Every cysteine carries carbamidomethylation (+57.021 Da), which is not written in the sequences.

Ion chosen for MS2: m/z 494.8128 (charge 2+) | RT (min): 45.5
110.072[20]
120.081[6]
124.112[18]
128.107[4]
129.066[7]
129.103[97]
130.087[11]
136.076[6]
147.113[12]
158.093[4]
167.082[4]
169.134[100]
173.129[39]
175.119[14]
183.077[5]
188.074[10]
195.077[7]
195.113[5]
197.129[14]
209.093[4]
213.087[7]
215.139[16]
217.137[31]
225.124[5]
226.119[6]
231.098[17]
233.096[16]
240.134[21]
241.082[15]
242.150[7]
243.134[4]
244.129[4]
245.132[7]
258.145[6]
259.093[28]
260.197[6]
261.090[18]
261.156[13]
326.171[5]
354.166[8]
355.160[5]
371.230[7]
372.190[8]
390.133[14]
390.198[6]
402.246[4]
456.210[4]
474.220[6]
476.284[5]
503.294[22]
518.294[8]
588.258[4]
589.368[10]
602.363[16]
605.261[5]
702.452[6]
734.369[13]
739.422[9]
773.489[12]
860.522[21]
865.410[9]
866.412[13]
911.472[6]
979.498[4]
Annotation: 175.12 = y1 +R | 476.28 = y4 +TSL | 589.37 = y5 +L | 702.45 = y6 +L | 773.49 = y7 +A | 860.52 = y8 +S | 158.09 = y1-NH3
Leading candidate: KSALLTSLR
Confidence: 90%
Formula: C43H81N13O13; Precursor error: +3.4 ppm; Explained intensity: 9%; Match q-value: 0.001; From protein: Coiled-coil domain containing 170 (Ccdc170, D3YXL0); Precursor neutral mass: 987.611 Da; Residues the ladder does not order: T6-L8
Probably co-isolated: LMEEIMSEKENK (3+), giving 147.11 = y1 | 245.13 = b2 | 261.16 = y2 | 390.20 = y3 | 518.29 = y4 | 734.37 = y6 | 865.41 = y7

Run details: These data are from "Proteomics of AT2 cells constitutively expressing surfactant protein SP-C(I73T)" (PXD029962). Taxonomy: Mus musculus. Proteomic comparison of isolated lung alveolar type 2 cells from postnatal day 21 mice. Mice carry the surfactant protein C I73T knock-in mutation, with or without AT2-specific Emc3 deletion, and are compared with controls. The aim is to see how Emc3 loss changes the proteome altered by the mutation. Sample conditions: strain: C57BL/6J; material: isolated lung alveolar type 2 cells; genotype: wild type (WT/CreERT). Proteins were proteolysed with trypsin. Mass spectrometer: Q Exactive HF. Fragmentation method: HCD.